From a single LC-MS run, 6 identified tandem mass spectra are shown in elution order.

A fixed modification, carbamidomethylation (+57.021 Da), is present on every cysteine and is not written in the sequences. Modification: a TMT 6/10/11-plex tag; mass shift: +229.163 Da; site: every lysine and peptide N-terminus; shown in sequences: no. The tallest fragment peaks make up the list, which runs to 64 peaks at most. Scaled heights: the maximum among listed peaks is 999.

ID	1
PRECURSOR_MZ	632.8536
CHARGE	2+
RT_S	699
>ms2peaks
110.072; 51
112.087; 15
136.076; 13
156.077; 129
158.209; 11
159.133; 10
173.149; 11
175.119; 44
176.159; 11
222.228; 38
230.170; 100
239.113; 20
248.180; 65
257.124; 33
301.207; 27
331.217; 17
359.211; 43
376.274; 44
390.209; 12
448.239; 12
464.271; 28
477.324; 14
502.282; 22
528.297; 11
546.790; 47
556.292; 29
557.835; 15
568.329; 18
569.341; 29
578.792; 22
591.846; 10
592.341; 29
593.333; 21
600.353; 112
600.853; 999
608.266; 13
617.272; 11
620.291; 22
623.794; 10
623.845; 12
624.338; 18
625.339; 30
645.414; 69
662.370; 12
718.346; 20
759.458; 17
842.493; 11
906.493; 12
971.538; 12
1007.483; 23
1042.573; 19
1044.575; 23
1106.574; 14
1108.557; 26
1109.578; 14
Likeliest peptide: EM(ox)NPATK, probability 90%
Molecular formula: C48[13C]8H95N11[15N]2O17S | Backbone bonds with an ion: 5 of 6 | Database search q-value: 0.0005
Interpreted peaks:
| m/z | ion |
|---|---|
| 230.170 | cleaved tag |
| 331.217 | a1+ |
| 359.211 | b1+ |
| 376.274 | y1+ |
| 477.324 | y2+ |
| 556.292 | b3-CH4SO+ |
| 600.853 | parent-CH4SO++ |
| 620.291 | b3+ |
| 623.845 | parent-H2O++ |
| 624.338 | parent-NH3++ |
| 645.414 | y4+ |
| 759.458 | y5+ |
| 842.493 | y6-CH4SO+ |
| 906.493 | y6+ |

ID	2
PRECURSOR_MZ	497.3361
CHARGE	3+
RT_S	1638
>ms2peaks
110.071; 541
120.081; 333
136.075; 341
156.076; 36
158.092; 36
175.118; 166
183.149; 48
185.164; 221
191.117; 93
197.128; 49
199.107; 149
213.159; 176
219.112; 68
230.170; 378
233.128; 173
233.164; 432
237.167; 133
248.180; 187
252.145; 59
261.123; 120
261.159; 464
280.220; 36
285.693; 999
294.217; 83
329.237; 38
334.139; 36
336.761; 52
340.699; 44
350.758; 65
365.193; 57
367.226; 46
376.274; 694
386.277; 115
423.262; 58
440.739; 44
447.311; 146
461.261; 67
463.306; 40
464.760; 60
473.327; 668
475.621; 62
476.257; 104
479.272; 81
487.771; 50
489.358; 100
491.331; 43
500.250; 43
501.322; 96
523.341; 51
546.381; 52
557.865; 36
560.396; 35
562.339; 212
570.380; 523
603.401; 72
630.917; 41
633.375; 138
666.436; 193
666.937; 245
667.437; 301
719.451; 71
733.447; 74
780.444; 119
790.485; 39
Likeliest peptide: KIATELK, probability 90%
Molecular formula: C60[13C]12H127N12[15N]3O17 | Backbone bonds with an ion: 5 of 6 | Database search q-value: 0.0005 | Protein's organism: Oceanidesulfovibrio marinus
Interpreted peaks:
| m/z | ion |
|---|---|
| 230.170 | cleaved tag |
| 294.217 | b1++ |
| 350.758 | b2++ |
| 376.274 | y1+ |
| 386.277 | b3++ |
| 489.358 | y2+ |
| 491.331 | parent-H2O+++ |
| 501.322 | b5++ |
| 557.865 | b6++ |
| 719.451 | y4+ |
| 790.485 | y5+ |

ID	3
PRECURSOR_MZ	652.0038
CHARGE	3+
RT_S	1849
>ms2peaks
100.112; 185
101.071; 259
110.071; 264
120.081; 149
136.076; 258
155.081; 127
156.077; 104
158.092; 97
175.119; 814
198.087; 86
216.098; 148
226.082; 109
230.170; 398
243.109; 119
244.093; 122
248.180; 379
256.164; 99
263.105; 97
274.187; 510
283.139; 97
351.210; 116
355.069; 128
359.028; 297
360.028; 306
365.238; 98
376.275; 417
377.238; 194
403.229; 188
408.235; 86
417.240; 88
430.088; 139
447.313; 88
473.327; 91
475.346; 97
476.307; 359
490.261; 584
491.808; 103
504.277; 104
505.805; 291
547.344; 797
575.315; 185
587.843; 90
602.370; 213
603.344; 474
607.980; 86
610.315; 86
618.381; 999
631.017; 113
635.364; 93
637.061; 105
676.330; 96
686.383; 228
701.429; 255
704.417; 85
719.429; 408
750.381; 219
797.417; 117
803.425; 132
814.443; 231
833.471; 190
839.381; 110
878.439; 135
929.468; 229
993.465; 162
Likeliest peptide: FVAATNQDQM(ox)LSEVR, probability 99%
Molecular formula: C80[13C]4H137N22[15N]O28S | Backbone bonds with an ion: 14 of 14 | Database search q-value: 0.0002
Interpreted peaks:
| m/z | ion |
|---|---|
| 101.071 | imm Q |
| 120.081 | imm F |
| 158.092 | y1-NH3+ |
| 175.119 | y1+ |
| 198.087 | int TN-H2O |
| 216.098 | int TN |
| 230.170 | cleaved tag |
| 243.109 | int NQ |
| 244.093 | int QD |
| 274.187 | y2+ |
| 377.238 | b1+ |
| 403.229 | y3+ |
| 476.307 | b2+ |
| 490.261 | y4+ |
| 547.344 | b3+ |
| 603.344 | y5+ |
| 618.381 | b4+ |
| 686.383 | y6-CH4SO+ |
| 719.429 | b5+ |
| 750.381 | y6+ |
| 814.443 | y7-CH4SO+ |
| 833.471 | b6+ |
| 878.439 | y7+ |
| 929.468 | y8-CH4SO+ |
| 993.465 | y8+ |

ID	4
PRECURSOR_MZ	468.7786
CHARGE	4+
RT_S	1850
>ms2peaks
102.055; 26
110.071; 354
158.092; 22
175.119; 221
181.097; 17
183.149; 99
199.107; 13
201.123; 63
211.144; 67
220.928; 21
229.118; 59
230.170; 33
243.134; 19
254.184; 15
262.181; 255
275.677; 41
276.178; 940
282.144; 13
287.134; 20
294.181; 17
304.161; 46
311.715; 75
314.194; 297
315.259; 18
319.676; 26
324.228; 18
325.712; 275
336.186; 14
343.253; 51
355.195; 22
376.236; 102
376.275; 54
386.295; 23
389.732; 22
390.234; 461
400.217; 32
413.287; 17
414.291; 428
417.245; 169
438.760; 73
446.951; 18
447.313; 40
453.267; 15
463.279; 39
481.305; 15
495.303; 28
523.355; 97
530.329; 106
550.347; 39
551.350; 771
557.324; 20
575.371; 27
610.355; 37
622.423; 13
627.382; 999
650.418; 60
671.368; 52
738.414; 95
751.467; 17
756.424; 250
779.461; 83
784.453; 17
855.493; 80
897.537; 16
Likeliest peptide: AAGQNIIPTTTGAAK, probability 90%
Molecular formula: C76[13C]8H144N20[15N]2O25 | Backbone bonds with an ion: 7 of 14 | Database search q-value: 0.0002 | Protein's organism: Oceanidesulfovibrio marinus
Interpreted peaks:
| m/z | ion |
|---|---|
| 230.170 | cleaved tag |
| 376.275 | y1+ |
| 447.313 | y2+ |
| 557.324 | b4+ |
| 575.371 | y4+ |
| 671.368 | b5+ |
| 784.453 | b6+ |
| 897.537 | b7+ |
Further peaks fit a co-eluting peptide: LAHVEPILER (3+, m/z 469.28): y1+ 175.119, y2+ 304.161, b2+ 414.291, y3+ 417.245, y4+ 530.329, b3+ 551.350, y5+ 627.382, b4+ 650.418, y6+ 756.424, b5+ 779.461, y7+ 855.493

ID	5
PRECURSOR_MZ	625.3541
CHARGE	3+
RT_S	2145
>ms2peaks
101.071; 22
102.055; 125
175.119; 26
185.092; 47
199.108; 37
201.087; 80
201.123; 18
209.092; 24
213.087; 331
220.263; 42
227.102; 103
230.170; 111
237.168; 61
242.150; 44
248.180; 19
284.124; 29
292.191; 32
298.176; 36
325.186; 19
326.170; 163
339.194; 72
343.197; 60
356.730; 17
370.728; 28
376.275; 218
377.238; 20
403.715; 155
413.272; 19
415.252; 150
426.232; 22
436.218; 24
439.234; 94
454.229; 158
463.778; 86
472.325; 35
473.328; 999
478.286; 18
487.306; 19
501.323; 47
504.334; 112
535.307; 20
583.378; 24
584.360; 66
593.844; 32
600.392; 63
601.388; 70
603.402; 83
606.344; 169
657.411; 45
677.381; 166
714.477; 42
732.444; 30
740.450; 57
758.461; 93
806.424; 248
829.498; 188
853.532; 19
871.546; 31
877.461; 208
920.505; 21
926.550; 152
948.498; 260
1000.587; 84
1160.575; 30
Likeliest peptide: FTGAAEAAPDLQPK, probability 99%
Molecular formula: C79[13C]8H138N18[15N]2O25 | Backbone bonds with an ion: 13 of 13 | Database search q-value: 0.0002 | Protein's organism: Oceanidesulfovibrio marinus
Interpreted peaks:
| m/z | ion |
|---|---|
| 101.071 | imm Q |
| 102.055 | imm E |
| 185.092 | int PD-CO |
| 201.087 | int AE |
| 213.087 | int PD |
| 230.170 | cleaved tag |
| 237.168 | y2++ |
| 242.150 | int LQ |
| 284.124 | int APD |
| 326.170 | int PDL |
| 376.275 | y1+ |
| 377.238 | b1+ |
| 415.252 | y5++ |
| 454.229 | int PDLQ |
| 463.778 | y6++ |
| 473.328 | y2+ |
| 478.286 | b2+ |
| 535.307 | b3+ |
| 583.378 | y3-H2O+ |
| 584.360 | y3-NH3+ |
| 601.388 | y3+ |
| 606.344 | b4+ |
| 677.381 | b5+ |
| 714.477 | y4+ |
| 806.424 | b6+ |
| 829.498 | y5+ |
| 877.461 | b7+ |
| 920.505 | a8+ |
| 926.550 | y6+ |
| 948.498 | b8+ |
| 1160.575 | b10+ |

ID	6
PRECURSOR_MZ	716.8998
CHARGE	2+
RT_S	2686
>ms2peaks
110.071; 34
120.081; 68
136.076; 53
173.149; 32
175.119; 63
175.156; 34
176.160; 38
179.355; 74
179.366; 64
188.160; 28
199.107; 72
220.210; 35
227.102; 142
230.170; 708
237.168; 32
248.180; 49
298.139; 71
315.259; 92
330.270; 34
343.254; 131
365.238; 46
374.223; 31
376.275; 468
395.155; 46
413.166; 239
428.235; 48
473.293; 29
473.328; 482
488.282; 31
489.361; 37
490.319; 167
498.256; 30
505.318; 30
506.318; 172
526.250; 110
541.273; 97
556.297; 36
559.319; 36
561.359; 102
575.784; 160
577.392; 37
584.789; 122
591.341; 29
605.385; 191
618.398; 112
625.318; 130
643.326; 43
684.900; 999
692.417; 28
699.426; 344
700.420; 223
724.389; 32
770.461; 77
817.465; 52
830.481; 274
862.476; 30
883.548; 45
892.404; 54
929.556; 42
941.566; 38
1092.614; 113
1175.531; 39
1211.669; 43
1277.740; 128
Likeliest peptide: M(ox)DGFTFIK, probability 90%
Molecular formula: C61[13C]8H107N11[15N]2O17S | Backbone bonds with an ion: 3 of 7 | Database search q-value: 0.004 | Protein's organism: Oceanidesulfovibrio marinus
Interpreted peaks:
| m/z | ion |
|---|---|
| 120.081 | imm F |
| 230.170 | cleaved tag |
| 376.275 | y1+ |
| 428.235 | b2-CH4SO+ |
| 489.361 | y2+ |
| 684.900 | parent-CH4SO++ |
| 941.566 | y6+ |

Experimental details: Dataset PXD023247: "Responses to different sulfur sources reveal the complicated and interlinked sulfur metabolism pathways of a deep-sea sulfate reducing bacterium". organism=Oceanidesulfovibrio marinus. Conditions of this sample: run type: fraction series; strain: CS1; material: cells. For digestion, trypsin was used. Setup: Q Exactive Plus, HCD.